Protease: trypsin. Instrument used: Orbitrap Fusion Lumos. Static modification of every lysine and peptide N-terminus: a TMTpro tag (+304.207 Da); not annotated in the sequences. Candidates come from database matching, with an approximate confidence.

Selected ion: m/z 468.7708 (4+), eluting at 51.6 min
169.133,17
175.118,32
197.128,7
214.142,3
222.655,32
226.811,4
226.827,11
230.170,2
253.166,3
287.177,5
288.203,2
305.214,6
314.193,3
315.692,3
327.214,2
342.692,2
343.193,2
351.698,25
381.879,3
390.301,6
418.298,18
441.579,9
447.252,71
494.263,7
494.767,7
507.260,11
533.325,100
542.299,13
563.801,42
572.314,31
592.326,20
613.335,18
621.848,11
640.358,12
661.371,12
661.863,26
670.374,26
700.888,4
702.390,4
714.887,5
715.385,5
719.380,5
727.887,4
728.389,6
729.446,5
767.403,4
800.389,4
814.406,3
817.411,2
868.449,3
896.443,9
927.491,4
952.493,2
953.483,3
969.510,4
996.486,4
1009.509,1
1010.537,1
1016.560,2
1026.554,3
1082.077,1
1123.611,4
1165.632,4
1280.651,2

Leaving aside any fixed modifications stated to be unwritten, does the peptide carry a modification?
Nope.

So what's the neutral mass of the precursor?
(m/z − 1.00728) × 4 = 1871.054 Da.

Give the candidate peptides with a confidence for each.
* LDPVIGRDEEIRR 99%

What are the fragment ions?
169.133 internal-PV-28 | 175.118 y1 | 197.128 internal-PV | 214.142 y3-17^2 | 222.655 y3^2 | 287.177 y4^2 | 305.214 cleaved tag | 314.193 y2-17 | 327.214 internal-IGR | 342.692 y5-18^2 | 351.698 y5^2 | 381.879 y9^3 | 390.301 a1 | 418.298 b1 | 447.252 y11^3 | 507.260 y8-17^2 | 533.325 b2 | 563.801 y9-17^2 | 572.314 y9^2 | 613.335 y10-17^2 | 621.848 y10^2 | 661.371 y11-18^2 | 661.863 y11-17^2 | 670.374 y11^2 | 702.390 y5 | 714.887 b10^2 | 715.385 b10^2 13C | 719.380 y12-17^2 | 727.887 y12^2 | 728.389 y12^2 13C | 729.446 b4 | 800.389 y6-17 | 817.411 y6

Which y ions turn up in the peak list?
y1, y3, y4, y5, y6, y9, y10, y11 and y12.